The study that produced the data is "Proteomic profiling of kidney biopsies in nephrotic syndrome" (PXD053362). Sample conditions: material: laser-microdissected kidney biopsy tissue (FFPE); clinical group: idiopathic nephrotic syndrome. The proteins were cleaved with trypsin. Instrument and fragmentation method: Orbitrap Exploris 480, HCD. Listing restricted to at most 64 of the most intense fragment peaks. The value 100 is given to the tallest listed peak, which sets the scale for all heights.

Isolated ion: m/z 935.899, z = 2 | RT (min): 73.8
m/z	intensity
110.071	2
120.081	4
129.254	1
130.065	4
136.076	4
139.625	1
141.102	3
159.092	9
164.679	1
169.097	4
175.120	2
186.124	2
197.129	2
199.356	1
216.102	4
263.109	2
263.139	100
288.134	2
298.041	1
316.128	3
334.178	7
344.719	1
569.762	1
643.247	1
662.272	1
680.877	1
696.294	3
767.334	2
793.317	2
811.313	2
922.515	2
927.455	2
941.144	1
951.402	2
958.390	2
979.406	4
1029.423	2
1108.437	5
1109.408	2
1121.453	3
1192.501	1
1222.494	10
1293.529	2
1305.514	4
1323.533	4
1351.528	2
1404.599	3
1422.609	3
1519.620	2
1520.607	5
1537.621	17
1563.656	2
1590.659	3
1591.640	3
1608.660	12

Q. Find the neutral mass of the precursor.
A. It comes to 1869.783 Da, via (m/z − 1.00728) × 2.

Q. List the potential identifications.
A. WETYFDHENTVDAPF
Est. probability: 99%
Next best: n/a

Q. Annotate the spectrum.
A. imm H at 110.071 | imm F at 120.081 | imm Y at 136.076 | internal-AP-CO at 141.102 | imm W at 159.092 | internal-AP at 169.097 | y2 at 263.139 | a2 at 288.134 | b2 at 316.128 | y3 at 334.178 | b10^2+ at 662.272 | a7 at 951.402 | b7 at 979.406 | b8 at 1108.437 | b9 at 1222.494 | b10-H2O at 1305.514 | b10 at 1323.533 | b11-H2O at 1404.599 | b11 at 1422.609 | b12-H2O at 1519.620 | b12-NH3 at 1520.607 | b12 at 1537.621 | b13-H2O at 1590.659 | b13-NH3 at 1591.640 | b13 at 1608.660

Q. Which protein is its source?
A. Serpin B12 (SERPINB12, Q96P63), residues 197 to 211.